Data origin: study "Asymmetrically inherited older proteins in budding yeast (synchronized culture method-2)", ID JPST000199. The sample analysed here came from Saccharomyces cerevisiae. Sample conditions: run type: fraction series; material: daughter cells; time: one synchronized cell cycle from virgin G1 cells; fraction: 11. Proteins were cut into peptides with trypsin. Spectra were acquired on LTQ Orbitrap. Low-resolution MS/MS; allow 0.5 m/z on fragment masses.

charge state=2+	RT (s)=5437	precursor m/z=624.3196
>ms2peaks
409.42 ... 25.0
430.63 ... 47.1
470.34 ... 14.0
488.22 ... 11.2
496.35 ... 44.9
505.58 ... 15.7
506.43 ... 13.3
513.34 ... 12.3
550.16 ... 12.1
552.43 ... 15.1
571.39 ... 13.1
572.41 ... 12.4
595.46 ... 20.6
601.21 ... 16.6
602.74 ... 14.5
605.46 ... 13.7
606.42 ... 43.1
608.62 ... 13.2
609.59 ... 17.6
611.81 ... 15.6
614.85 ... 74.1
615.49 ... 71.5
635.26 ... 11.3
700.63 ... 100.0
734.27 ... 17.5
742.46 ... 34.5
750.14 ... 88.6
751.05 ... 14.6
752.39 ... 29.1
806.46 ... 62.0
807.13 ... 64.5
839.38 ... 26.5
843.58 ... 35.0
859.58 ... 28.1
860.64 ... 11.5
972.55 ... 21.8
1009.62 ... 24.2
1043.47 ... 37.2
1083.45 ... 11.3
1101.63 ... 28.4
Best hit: GFAETFVSYVK - near certain
Calculated mass: 1246.6234 Da | Precursor mass error: +1.0 ppm | Backbone bonds with an ion: 8 of 10 | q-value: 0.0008 | Taxon: Saccharomyces cerevisiae | Precursor neutral mass: 1246.625 Da
Identified fragments: 409.42 y_3, 488.22 b_5-H2O, 496.35 y_4, 595.46 y_5, 614.85 precursor-H2O^2, 635.26 b_6-H2O, 734.27 b_7-H2O, 742.46 y_6, 752.39 b_7, 839.38 b_8, 843.58 y_7, 972.55 y_8, 1043.47 y_9, 1083.45 b_10-H2O, 1101.63 b_10